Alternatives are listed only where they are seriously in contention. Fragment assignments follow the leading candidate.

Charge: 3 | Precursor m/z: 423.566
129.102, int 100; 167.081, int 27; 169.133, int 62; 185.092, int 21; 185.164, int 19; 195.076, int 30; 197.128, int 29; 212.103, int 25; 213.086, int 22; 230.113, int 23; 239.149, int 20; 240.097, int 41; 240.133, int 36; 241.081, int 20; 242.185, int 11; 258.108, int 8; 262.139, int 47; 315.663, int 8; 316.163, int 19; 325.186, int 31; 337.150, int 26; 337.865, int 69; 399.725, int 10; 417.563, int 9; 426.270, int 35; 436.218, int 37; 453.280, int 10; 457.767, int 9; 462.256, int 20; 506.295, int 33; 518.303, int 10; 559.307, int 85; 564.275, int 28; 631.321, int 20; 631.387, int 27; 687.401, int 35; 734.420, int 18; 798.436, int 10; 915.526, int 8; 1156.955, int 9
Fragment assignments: y2 (262.14) | y4 (462.26) | y5 (559.31) | y6 (687.40) | y8^2+ (457.77) | y9^2+ (506.30) | y9^3+ (337.87) | b2 (258.11) | y7-NH3 (798.44) | y7-NH3^2+ (399.73) | b2-H2O (240.10) | b2-NH3 (241.08) | b3-H2O (337.15) | b4-H2O (436.22) | b5-H2O (564.28) | a2 (230.11) | precursor-H2O^3+ (417.56) | int PVQ (325.19) | int KPSI (426.27) | int PVQK (453.28)
Best candidate: QEPVQKPSIKD
Est. probability: 0.99
Mods: none
Chemical formula: C55H93N15O19
Calculated monoisotopic mass: 1267.6772 Da

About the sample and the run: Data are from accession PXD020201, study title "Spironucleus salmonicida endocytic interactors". Biological source: Spironucleus salmonicida. Proteolysis: trypsin. The mass spectrometer was Orbitrap Fusion Lumos.